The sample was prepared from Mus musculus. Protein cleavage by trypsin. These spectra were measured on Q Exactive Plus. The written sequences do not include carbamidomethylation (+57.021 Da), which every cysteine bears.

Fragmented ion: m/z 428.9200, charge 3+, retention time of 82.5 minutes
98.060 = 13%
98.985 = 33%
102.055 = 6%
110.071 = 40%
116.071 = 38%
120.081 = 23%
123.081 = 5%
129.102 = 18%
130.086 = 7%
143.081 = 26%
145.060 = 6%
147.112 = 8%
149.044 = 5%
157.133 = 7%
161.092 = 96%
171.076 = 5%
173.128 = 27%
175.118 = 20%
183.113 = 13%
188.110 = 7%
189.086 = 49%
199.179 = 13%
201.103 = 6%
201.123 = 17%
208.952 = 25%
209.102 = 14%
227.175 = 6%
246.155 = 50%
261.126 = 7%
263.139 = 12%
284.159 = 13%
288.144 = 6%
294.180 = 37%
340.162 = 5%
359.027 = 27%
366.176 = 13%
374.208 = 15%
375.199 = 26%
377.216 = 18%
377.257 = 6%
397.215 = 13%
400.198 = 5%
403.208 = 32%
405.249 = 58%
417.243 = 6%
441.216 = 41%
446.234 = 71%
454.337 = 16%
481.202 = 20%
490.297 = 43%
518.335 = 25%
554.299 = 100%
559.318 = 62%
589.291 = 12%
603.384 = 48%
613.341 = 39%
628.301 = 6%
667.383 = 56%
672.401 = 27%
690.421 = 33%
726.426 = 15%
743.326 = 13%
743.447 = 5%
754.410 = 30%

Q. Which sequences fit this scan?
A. AHPPPLLLAEAR, 99%

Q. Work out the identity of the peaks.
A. 175.118 y1+; 246.155 y2+; 375.199 y3+; 446.234 y4+; 559.318 y5+; 672.401 y6+; 490.297 y9++; 209.102 b2+; 403.208 b4+; 613.341 b6+; 726.426 b7+; 288.144 b3-H2O+; 405.249 internal-PPPL; 518.335 internal-PPPLL; 102.055 immonium E; 110.071 immonium H
Probably co-isolated: TSILM[+15.9949]FK (2+), giving 147.112 y1+; 189.086 b2+; 294.180 y2+; 441.216 y3+; 554.299 y4+; 667.383 y5+; 754.410 y6+